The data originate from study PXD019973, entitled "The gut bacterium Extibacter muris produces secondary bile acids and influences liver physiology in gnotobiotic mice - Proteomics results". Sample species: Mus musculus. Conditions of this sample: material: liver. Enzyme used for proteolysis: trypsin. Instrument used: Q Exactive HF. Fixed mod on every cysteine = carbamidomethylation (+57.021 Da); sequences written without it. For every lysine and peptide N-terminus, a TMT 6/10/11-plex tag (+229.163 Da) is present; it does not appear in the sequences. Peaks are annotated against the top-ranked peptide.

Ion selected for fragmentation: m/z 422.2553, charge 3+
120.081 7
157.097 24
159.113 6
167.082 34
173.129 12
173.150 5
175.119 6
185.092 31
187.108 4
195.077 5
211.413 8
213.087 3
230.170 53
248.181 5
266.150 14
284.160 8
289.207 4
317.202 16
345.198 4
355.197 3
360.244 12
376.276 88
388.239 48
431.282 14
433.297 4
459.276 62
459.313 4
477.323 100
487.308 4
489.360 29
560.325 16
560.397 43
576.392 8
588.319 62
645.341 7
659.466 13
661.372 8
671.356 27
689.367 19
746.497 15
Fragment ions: y1 +K 376.276, y2 +T 477.323, y3 +V 576.392, b1 +S 317.202, b2 +A 388.239, b3 +A 459.276, b4 +E 588.319, b5 +T 689.367, y2-H2O 459.313, b5-H2O 671.356, a1 289.207, a2 360.244, a3 431.282, a4 560.325, a5 661.372, tag ion 230.170
Interpretation: SAAETVTK (almost certain, 99%)
Theoretical neutral mass: 1263.7440 Da
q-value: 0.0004